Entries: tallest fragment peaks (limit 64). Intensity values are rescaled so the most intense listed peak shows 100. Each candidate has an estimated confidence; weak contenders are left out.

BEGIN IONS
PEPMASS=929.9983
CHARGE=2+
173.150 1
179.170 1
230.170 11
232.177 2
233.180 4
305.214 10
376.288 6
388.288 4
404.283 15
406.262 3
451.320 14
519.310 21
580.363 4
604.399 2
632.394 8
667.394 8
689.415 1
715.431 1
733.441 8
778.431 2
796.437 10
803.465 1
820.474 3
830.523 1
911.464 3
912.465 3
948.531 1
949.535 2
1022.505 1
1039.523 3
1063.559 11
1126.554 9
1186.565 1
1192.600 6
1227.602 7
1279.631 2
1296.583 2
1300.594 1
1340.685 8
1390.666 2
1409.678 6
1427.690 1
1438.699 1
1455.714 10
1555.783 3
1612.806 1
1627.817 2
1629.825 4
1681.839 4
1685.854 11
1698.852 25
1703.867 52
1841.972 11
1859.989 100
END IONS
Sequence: (tmtpro)-VDLTSQDESEK(tmtpro)
Est. probability: 0.99
Mods: a TMTpro tag on the N-terminus and a TMTpro tag on K11; Error: +0.2 ppm; Matched intensity: 41%; Bonds covered: 10 of 10; Source protein: Very long-chain specific acyl-CoA dehydrogenase, mitochondrial (ACADVL, A0A9F2RBI8); Location: 67-77
Peak identities: {"519.310": "b2", "404.283": "b1", "451.320": "y1", "1063.559": "b7", "796.437": "y4", "1455.714": "y10", "305.214": "cleaved tag", "1126.554": "y7", "1340.685": "y9", "667.394": "y3", "632.394": "b3", "733.441": "b4", "1227.602": "y8", "1192.600": "b8", "376.288": "a1", "580.363": "y2", "1039.523": "y6", "912.465": "y5 M+1", "820.474": "b5", "911.464": "y5", "1279.631": "b9", "778.431": "y4-H2O", "1390.666": "b10-H2O", "604.399": "a3", "948.531": "b6", "1022.505": "y6-NH3", "715.431": "b4-H2O"}

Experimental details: Species sampled: Python bivittatus. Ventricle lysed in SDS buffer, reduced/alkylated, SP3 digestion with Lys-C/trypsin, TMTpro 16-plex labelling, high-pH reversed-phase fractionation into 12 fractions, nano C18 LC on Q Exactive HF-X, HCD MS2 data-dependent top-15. The sample: material: heart ventricle tissue; mixed: pooled feeding timepoints (TMT multiplex). Protease for the digest: trypsin. Spectra from Q Exactive HF-X. Note that fragments of known charge are reported as if singly charged.